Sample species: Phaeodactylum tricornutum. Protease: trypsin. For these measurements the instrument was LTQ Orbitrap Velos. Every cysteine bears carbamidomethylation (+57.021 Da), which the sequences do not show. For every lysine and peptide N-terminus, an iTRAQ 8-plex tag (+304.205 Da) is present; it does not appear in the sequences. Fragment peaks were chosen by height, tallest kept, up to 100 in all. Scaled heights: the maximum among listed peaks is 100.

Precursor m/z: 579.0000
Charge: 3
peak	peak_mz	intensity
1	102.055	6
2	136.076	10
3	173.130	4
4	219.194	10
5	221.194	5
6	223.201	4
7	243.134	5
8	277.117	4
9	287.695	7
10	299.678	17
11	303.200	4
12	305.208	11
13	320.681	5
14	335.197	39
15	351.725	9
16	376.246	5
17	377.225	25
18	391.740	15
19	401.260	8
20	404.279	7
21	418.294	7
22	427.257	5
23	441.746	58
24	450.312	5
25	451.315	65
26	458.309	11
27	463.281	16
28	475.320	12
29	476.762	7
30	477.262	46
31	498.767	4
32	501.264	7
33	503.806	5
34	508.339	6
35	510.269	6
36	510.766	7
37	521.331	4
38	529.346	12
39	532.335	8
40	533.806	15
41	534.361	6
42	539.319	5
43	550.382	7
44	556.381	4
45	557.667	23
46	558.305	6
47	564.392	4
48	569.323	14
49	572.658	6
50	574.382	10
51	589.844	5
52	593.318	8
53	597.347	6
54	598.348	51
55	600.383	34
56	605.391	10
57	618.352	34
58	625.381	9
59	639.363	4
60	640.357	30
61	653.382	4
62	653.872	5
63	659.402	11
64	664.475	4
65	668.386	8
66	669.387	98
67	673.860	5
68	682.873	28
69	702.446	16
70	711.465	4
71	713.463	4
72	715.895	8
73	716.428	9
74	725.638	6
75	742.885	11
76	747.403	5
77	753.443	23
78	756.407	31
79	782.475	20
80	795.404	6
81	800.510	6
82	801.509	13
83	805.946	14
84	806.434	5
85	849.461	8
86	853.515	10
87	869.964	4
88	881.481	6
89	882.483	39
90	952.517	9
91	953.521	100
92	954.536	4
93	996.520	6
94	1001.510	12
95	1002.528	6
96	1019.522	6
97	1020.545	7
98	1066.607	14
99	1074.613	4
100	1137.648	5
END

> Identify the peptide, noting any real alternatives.
TAYLEAIAM(ox)K
Probability correct: 0.98

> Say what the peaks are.
b6 = 953.521, y3 = 669.387, y1 = 451.315, y2 = 598.348, y3^2 = 335.197, b5 = 882.483, b3 = 640.357, b4 = 753.443, parent-CH4SO^3 = 557.667, y4 = 782.475, y2^2 = 299.678, y4^2 = 391.740, b7 = 1066.607, y3-CH4SO = 605.391, y5 = 853.515, Y immonium = 136.076, E immonium = 102.055, y7-H2O^2 = 539.319, y5^2 = 427.257, b8 = 1137.648, y3-CH4SO^2 = 303.200

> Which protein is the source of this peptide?
Uncharacterized protein (PHATRDRAFT_42689, B7FP70), residues 1565 to 1574.

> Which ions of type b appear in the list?
b3, b4, b5, b6, b7 and b8.